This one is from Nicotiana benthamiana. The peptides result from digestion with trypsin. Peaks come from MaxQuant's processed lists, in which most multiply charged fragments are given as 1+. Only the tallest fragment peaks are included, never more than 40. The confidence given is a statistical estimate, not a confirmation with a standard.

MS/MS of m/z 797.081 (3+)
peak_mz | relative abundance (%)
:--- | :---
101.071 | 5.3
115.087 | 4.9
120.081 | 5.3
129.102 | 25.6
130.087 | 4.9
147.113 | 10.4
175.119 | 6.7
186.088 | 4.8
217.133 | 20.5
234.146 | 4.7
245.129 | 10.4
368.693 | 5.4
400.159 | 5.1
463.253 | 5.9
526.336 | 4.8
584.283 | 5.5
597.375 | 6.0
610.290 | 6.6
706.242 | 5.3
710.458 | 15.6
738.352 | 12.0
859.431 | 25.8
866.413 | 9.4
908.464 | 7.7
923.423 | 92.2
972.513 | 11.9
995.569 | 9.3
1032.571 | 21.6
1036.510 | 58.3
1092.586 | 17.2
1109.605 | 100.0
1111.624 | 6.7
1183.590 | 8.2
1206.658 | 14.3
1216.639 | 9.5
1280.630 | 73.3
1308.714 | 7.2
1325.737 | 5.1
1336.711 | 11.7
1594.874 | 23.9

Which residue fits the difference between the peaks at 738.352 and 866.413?
The distance between the peaks is 128.061, which fits the residue mass of glutamine (Q), 128.059.

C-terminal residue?
Lysine (K)

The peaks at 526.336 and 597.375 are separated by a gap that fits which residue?
With a residue mass of 71.037, alanine (A) matches the gap of 71.039.

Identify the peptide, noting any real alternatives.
{"KIGQVAIGGGGGNPFLGQQM[+15.9949]STQK": "near certain, 99%"}

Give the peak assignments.
ion	m/z
immonium Q	101.07
immonium F	120.08
y1-H2O	129.10
y1-NH3	130.09
y1	147.11
int GQ	186.09
int PF-CO	217.13
int PF	245.13
y4	463.25
b5	526.34
b6	597.38
y5	610.29
b7	710.46
y6	738.35
y8-CH4SO	859.43
y7	866.41
y8	923.42
y9-CH4SO	972.51
b12	995.57
y9	1036.51
b13-NH3	1092.59
b13	1109.61
y10	1183.59
b14	1206.66
y11-CH4SO	1216.64
y11	1280.63
b15-NH3	1336.71